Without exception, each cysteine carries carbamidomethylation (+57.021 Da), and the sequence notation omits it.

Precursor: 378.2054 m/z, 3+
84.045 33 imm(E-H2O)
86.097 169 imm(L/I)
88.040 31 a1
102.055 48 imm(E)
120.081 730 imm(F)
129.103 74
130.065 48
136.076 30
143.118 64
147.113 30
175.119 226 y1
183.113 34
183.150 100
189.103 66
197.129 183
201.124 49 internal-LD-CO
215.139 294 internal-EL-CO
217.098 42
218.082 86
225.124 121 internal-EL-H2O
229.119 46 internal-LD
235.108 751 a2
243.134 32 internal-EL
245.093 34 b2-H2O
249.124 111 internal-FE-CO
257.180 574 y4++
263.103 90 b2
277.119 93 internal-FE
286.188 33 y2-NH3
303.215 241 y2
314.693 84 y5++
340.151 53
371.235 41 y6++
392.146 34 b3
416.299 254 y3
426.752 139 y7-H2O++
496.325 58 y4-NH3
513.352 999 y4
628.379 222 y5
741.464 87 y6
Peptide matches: {"N[Deamidated]FELDPIKR": "high"}
PTMs: deamidation on N1; Chemical formula: C51H81N13O16; Monoisotopic mass: 1131.5924 Da; Mass error: +1.7 ppm; Explained intensity: 87%; Order not shown by the fragments: N1-F2

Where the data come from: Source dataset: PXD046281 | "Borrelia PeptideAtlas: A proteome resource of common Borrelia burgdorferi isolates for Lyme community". organism=Borreliella burgdorferi. Sample details: run type: fraction series; strain: B31-5A4; extract: total proteome, high pH reversed-phase fractionation; fraction: fraction 12.